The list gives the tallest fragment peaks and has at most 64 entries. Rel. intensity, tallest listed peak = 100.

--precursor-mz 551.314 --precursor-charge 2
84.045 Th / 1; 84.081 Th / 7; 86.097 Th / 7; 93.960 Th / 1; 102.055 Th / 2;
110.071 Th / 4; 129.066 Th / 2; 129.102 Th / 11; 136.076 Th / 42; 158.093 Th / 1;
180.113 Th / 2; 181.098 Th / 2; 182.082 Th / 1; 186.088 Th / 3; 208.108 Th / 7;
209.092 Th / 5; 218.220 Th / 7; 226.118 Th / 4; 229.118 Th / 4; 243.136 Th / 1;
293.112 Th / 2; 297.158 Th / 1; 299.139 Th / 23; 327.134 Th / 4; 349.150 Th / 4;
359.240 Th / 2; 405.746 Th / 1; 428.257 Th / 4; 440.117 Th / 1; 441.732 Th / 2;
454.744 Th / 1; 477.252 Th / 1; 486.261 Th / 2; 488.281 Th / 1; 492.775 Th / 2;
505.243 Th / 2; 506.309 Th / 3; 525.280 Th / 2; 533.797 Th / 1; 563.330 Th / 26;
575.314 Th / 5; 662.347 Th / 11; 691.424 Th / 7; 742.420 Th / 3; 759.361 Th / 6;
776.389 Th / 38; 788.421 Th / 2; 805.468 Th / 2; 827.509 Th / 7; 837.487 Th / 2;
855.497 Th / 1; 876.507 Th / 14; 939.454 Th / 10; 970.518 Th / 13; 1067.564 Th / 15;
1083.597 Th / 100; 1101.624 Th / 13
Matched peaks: y3 +RAL at 359.240, y4 +F at 506.309, y5 +G at 563.330, y6 +K at 691.424, y7 +N at 805.468, y8 +A at 876.507, b2 +QP at 226.118, b3 +A at 297.158, b9 at 970.518, b2-H2O at 208.108, b2-NH3 at 209.092, b8-NH3^2 at 441.732, b9-NH3^2 at 477.252, parent at 1101.624, imm(Q-NH3) at 84.045, imm(K-NH3) at 84.081, imm(L/I) at 86.097
Putative peptide: QPANKGFRAL (0.99)
Formula: C49H80N16O13 | Share of listed intensity explained: 26% | Organism: Homo sapiens | Neutral mass: 1100.613 Da
Another precursor seems to contribute: YYNSSERAL, charge 2, m/z 551.76; its peaks: b2 at 327.134, y4 at 488.281, y5 at 575.314, y6 at 662.347, y7 at 776.389, y8 at 939.454

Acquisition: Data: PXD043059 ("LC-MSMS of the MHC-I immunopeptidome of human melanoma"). Organism(s): Homo sapiens. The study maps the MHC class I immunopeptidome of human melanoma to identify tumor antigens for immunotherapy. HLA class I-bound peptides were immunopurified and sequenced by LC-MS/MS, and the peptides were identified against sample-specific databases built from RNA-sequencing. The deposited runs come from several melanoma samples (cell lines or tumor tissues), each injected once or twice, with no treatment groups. Sample details: extract: MHC class I immunoprecipitated peptides. No protease digestion was performed before the peptides were measured. Run on orbitrap.